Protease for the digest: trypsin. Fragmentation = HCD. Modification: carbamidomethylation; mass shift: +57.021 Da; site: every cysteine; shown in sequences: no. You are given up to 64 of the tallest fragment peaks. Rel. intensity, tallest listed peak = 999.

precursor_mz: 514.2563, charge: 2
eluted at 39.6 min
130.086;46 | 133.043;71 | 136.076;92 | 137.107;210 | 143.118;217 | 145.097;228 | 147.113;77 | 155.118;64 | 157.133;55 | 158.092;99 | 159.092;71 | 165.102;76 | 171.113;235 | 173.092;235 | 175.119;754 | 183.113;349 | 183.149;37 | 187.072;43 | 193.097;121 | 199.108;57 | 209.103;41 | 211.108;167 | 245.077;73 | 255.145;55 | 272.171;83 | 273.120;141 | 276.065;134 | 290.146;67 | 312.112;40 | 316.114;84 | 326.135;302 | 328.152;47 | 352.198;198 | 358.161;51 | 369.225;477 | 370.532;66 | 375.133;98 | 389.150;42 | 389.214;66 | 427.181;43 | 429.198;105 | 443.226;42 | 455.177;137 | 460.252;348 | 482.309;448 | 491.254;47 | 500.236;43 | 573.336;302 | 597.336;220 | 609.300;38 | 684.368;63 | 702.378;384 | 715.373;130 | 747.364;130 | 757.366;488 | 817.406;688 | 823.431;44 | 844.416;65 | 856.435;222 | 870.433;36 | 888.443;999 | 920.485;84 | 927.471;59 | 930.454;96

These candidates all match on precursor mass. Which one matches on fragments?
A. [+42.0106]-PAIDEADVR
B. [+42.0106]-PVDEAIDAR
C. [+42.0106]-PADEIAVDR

C
Count of matched b and y ions: 6 for A, 2 for B and 11 for C.

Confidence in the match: 0.99
What each peak is:
143.118	internal-AV-CO
158.092	y1-NH3
171.113	internal-AV
175.119	y1
183.113	a2
187.072	internal-AD
193.097	b2-H2O
211.108	b2
245.077	internal-DE
273.120	y2-NH3
290.146	y2
316.114	internal-ADE
326.135	b3
358.161	internal-DEI
389.214	y3
427.181	a4
429.198	internal-ADEI
443.226	y4-NH3
455.177	b4
460.252	y4
573.336	y5
684.368	y6-H2O
702.378	y6
817.406	y7
870.433	y8-H2O
888.443	y8